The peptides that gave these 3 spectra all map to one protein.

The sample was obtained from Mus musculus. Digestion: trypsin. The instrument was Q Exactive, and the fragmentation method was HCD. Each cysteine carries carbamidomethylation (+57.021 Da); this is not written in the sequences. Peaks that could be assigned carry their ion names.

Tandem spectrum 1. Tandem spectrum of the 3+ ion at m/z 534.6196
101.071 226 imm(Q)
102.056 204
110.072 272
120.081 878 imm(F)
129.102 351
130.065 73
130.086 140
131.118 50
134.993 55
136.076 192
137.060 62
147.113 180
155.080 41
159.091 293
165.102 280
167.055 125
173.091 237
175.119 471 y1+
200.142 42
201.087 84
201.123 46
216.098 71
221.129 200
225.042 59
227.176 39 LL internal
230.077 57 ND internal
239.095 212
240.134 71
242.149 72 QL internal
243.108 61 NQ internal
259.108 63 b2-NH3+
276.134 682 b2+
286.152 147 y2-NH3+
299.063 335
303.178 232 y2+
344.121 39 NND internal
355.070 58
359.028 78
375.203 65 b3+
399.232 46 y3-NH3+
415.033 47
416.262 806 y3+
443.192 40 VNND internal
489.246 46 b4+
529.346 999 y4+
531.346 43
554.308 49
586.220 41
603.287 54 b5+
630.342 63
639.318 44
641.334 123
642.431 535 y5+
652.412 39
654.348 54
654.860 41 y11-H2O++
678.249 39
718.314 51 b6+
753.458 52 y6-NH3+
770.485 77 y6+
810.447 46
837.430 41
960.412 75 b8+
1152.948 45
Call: FQVNNDNQLLLQR (99%)

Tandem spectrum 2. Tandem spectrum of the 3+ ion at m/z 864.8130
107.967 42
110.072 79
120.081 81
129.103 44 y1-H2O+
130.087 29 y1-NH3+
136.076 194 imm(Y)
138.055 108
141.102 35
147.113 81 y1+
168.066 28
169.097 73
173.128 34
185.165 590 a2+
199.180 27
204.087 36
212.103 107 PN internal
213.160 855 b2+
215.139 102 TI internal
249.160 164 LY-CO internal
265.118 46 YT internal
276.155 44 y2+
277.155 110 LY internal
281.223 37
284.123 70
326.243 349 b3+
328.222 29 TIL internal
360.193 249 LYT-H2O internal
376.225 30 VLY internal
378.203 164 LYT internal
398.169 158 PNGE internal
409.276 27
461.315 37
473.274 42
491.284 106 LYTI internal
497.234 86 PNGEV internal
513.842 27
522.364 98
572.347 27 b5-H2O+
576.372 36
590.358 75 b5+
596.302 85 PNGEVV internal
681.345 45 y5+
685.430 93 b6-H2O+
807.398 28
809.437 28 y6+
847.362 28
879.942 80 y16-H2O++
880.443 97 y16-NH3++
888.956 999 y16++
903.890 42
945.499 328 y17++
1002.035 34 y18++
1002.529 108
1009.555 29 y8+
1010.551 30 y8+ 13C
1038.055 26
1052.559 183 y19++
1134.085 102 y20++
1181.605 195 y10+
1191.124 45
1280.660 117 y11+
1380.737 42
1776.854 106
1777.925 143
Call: LVLYTILPNGEVVGDTVKYEIEK (99%)

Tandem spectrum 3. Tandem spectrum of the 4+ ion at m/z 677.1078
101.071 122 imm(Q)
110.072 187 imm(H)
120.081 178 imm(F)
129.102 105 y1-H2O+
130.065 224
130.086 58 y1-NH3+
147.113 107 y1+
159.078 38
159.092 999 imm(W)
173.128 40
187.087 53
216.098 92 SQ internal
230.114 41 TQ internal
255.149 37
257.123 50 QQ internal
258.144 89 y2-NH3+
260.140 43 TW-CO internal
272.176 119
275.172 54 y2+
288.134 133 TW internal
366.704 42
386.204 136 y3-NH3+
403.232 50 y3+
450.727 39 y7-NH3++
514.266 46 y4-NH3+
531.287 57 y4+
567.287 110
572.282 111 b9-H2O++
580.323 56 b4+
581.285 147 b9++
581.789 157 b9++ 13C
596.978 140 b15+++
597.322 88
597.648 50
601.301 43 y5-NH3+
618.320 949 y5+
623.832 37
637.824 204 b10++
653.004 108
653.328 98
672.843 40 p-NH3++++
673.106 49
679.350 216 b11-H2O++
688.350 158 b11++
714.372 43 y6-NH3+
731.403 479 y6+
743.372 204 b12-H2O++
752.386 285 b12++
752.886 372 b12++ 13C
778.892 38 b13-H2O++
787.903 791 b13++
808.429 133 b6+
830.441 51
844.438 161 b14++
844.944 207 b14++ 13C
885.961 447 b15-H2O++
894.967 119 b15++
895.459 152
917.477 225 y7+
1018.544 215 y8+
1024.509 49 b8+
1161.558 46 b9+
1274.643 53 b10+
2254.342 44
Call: RYIFIDESHITQALTWLSQQQK (99%)

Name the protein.
Alpha-2-macroglobulin-P (A2m, Q6GQT1).

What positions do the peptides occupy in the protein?
LVLYTILPNGEVVGDTVKYEIEK (546-568), RYIFIDESHITQALTWLSQQQK (1054-1075), FQVNNDNQLLLQR (1290-1302).

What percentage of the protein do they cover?
In residues: 58 of 1474, or 4%.